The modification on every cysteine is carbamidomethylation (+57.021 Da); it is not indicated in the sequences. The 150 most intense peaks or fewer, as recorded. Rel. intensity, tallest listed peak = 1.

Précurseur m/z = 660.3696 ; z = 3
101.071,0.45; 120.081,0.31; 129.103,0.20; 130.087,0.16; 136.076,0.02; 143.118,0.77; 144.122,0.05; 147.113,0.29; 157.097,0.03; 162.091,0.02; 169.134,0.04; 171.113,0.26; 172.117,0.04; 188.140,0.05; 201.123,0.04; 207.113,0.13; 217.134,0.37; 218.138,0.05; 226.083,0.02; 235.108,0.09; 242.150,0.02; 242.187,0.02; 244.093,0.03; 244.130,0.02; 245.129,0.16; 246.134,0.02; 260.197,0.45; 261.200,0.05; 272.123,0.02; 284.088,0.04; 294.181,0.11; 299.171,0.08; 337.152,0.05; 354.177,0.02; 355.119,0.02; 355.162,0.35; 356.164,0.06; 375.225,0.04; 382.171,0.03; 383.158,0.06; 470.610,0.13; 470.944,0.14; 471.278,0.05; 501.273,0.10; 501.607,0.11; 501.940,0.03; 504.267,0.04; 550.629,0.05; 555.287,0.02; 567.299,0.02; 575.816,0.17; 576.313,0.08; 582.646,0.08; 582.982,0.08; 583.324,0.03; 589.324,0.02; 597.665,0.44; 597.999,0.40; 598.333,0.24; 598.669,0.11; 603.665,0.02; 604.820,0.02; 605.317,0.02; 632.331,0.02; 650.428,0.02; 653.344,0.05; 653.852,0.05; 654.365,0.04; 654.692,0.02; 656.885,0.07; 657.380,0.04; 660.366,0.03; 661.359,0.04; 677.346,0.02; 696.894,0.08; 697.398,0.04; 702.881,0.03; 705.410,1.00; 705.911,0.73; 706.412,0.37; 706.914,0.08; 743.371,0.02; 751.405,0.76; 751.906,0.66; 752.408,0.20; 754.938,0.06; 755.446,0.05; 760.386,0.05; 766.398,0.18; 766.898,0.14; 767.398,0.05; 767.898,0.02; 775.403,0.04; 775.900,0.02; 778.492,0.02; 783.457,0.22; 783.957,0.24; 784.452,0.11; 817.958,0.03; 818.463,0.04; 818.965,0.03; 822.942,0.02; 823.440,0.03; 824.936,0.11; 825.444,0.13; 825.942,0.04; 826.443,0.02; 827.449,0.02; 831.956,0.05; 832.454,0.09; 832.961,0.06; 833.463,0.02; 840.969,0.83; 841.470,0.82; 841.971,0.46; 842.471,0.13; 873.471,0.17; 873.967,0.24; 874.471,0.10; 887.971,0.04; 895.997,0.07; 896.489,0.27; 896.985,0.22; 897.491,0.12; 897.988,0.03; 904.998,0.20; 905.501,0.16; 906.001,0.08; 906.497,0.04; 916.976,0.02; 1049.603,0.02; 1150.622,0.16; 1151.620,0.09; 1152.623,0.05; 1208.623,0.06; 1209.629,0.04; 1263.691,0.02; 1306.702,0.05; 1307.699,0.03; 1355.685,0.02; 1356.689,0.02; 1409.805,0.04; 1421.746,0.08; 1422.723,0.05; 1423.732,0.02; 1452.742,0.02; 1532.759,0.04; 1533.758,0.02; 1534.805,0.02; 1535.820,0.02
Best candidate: GLQN(deam)GVPGLRLIQQEDIK, probability 0.99
Molecular formula: C86H147N25O28; Intensity explained: 55%; Protein match: L-2-hydroxyglutarate dehydrogenase, mitochondrial (L2HGDH, Q9H9P8); Residues: 156-173; Organism: Homo sapiens
Assigned peaks:
- 147.113: y1
- 260.197: y2
- 375.225: y3
- 504.267: y4
- 632.331: y5
- 760.386: y6
- 873.471: y7
- 656.885: y11++
- 1409.805: y12
- 705.410: y12++
- 754.938: y13++
- 783.457: y14++
- 840.969: y15++
- 904.998: y16++
- 603.665: y16+++
- 171.113: b2
- 299.171: b3
- 129.103: y1-H2O
- 130.087: y1-NH3
- 242.187: y2-H2O
- 696.894: y12-NH3++
- 831.956: y15-H2O++
- 832.454: y15-NH3++
- 895.997: y16-H2O++
- 896.489: y16-NH3++
- 143.118: a2
- 654.365: precursor-H2O+++
- 660.366: precursor+++
- 157.097: internal GV
- 242.150: internal LQ
- 244.093: internal QN(deam)
- 272.123: internal N(deam)GV
- 101.071: imm(Q)
- 144.122: a2 isotope
- 172.117: b2 isotope
- 261.200: y2 isotope
- 697.398: y12-NH3++ isotope
- 705.911: y12++ isotope
- 706.412: y12++ 2nd isotope
- 706.914: y12++ 3rd isotope
- 755.446: y13++ isotope
- 783.957: y14++ isotope
- 784.452: y14++ 2nd isotope
- 832.961: y15-NH3++ isotope
- 833.463: y15-NH3++ 2nd isotope
- 841.470: y15++ isotope
- 841.971: y15++ 2nd isotope
- 842.471: y15++ 3rd isotope
- 874.471: y7 isotope
- 896.985: y16-NH3++ isotope
- 897.491: y16-NH3++ 2nd isotope
- 897.988: y16-NH3++ 3rd isotope
- 905.501: y16++ isotope
- 906.001: y16++ 2nd isotope
- 906.497: y16++ 3rd isotope

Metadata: organism=Homo sapiens. The sample: method: Q Exactive, LC-MS/MS. Peptides were produced with trypsin as the protease. Fragmentation type: HCD.